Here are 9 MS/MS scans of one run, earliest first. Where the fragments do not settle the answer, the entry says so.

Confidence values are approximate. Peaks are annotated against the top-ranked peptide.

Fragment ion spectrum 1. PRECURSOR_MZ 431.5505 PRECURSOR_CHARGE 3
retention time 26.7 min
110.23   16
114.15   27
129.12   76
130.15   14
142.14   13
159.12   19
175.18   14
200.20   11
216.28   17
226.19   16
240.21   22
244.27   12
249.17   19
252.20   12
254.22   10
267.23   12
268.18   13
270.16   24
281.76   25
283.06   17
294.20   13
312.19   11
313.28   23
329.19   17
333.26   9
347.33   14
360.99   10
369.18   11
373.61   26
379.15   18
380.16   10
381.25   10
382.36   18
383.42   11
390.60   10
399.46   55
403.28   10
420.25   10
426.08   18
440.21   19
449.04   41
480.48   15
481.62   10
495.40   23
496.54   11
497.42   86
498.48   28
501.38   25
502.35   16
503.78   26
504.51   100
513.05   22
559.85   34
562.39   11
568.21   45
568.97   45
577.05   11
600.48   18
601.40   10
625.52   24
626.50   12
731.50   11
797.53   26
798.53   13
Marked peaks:
559.85	b11^2
501.38	y5
281.76	b5^2
600.48	y6
329.19	y3
347.33	b6^2
175.18	y1
294.20	b3
731.50	y7
562.39	b5
312.19	y3-NH3
Sequence: HGVHMMVATPGR
Estimated confidence: low, 60%
Could also be: none

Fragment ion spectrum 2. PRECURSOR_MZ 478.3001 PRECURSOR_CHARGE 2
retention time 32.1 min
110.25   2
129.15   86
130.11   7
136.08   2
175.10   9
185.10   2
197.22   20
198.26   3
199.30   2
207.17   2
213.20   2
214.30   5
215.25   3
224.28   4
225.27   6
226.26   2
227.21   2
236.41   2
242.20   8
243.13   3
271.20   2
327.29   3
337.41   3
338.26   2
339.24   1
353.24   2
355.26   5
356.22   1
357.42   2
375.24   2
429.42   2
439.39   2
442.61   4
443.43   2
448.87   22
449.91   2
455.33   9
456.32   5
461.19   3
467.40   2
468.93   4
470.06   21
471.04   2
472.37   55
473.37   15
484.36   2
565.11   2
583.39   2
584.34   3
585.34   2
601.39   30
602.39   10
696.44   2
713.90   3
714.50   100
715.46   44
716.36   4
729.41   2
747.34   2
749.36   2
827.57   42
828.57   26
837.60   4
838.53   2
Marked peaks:
714.50	y6
129.15	y1-H2O
715.46	y6 13C
827.57	y7
601.39	y5
828.57	y7 13C
473.37	y4
602.39	y5 13C
455.33	y4-H2O or a4
242.20	b2
225.27	b2-NH3
214.30	a2
355.26	b3
224.28	b2-H2O
584.34	y5-NH3
327.29	a3
583.39	y5-H2O
356.22	b3 13C
Sequence: QILQPKTK
Estimated confidence: fairly high, 85%
Could also be: none
Calculated monoisotopic mass: 954.5862 Da
Cleavages seen: 4 of 7
Taxon: Homo sapiens

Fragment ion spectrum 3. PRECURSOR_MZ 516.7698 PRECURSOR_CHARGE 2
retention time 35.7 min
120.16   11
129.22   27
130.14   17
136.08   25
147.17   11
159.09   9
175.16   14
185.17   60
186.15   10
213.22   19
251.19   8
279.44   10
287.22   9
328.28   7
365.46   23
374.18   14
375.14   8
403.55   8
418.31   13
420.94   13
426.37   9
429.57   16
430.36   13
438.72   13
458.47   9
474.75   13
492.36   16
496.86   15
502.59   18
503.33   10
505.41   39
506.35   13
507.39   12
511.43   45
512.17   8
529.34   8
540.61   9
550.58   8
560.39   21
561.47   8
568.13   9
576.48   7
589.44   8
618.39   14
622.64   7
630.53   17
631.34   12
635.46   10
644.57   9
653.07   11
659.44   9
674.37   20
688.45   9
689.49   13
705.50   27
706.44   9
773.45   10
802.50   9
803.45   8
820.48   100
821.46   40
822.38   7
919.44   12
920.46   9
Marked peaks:
820.48	y8
185.17	a2
821.46	y8 13C
505.41	y5
705.50	y7
213.22	b2
618.39	y6
175.16	y1
506.35	y5 13C
418.31	y4
919.44	y9
706.44	y7 13C
287.22	y2-NH3
328.28	b3
Sequence: LVDSLSGGER
Estimated confidence: high, 99%
Could also be: none
Calculated monoisotopic mass: 1031.5247 Da
Cleavages seen: 7 of 9

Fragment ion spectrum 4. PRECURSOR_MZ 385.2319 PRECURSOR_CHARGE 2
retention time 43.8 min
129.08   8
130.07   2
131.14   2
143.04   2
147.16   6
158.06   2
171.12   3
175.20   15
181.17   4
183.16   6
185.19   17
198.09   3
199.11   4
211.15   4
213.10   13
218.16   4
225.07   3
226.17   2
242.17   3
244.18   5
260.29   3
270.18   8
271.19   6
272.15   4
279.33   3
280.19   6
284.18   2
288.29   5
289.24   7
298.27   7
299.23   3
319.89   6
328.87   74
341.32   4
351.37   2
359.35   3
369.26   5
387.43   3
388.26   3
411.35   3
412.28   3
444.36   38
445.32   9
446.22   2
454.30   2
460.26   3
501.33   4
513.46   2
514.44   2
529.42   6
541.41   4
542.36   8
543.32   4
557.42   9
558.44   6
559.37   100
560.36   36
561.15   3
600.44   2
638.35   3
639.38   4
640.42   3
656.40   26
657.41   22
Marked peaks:
559.37	y5
328.87	y6^2
560.36	y5 13C
656.40	y6
175.20	y1
542.36	y5-NH3
183.16	a2
541.41	y5-H2O
211.15	b2
543.32	y5-NH3 13C
359.35	y3
411.35	b4
638.35	y6-H2O
Sequence: LPLSSPR
Estimated confidence: low, 45%
Could also be: LPISSPR, low, 45%
The sequence fits with Ile and with Leu.

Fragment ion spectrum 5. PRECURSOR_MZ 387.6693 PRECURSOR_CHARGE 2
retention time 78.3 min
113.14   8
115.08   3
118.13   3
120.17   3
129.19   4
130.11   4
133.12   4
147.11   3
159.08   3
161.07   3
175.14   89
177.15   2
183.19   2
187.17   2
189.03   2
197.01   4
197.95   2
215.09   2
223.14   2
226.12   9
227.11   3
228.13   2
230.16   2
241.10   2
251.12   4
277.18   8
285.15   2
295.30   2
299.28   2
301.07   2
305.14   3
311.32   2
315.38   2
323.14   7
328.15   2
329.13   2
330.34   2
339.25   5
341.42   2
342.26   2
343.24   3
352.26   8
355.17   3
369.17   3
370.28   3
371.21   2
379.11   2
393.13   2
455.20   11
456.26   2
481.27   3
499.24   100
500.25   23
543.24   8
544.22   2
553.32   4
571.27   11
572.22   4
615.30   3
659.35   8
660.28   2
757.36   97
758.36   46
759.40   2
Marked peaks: none
Sequence: unassigned

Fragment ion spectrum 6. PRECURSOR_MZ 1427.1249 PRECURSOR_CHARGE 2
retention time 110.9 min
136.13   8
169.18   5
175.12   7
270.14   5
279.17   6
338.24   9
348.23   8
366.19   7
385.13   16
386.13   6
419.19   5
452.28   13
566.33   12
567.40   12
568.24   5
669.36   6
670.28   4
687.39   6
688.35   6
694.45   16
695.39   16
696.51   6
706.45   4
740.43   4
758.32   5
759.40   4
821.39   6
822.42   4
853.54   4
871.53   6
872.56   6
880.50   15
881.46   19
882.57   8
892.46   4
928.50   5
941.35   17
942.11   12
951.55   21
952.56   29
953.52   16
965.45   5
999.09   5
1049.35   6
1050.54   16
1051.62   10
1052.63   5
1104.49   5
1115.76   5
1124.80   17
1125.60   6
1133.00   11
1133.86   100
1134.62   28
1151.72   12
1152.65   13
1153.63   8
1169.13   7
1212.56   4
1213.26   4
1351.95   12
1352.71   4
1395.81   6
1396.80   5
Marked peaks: none
Sequence: none found

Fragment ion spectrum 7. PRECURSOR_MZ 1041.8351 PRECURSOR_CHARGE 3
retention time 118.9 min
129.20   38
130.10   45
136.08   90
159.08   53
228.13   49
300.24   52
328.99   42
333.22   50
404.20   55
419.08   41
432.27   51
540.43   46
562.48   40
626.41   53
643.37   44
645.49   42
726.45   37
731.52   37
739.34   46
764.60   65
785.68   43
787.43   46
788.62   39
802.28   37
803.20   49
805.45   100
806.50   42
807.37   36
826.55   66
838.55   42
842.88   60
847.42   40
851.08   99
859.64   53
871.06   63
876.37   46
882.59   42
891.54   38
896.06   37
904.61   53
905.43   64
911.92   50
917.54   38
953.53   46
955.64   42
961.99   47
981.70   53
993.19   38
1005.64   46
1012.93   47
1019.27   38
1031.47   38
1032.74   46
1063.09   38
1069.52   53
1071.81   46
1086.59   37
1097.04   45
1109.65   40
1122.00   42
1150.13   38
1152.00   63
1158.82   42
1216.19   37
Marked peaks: none
Sequence: no reliable match

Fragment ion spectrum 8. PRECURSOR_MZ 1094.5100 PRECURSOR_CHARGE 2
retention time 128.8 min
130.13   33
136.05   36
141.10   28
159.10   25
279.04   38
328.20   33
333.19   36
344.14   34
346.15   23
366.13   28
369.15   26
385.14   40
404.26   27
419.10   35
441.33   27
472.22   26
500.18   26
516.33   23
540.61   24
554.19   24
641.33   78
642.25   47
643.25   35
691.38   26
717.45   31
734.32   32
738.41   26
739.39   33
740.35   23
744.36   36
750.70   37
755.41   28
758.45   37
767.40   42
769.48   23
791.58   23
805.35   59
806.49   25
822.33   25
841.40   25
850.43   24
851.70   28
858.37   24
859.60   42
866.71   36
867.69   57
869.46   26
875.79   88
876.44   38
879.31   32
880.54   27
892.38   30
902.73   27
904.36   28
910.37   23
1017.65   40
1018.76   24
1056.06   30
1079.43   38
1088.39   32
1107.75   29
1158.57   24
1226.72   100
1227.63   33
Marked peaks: none
Sequence: unidentified

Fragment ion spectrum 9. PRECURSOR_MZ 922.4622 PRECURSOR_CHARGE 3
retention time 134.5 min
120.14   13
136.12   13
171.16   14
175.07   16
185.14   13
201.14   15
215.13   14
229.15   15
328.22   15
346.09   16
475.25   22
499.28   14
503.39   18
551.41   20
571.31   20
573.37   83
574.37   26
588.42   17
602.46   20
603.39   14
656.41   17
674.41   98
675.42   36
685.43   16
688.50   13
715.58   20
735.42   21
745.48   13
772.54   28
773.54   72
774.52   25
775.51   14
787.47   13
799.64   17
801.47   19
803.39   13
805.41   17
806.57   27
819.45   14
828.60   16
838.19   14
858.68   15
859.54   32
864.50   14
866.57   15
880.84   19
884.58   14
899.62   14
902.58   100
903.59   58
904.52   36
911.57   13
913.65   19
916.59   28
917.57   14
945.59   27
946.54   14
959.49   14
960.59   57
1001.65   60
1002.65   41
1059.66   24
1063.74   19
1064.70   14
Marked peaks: none
Sequence: unknown

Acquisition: Digestion: trypsin. Tandem mass spectra were obtained on Orbitrap Fusion by means of HCD fragmentation. Fragment tolerance: 0.5 m/z.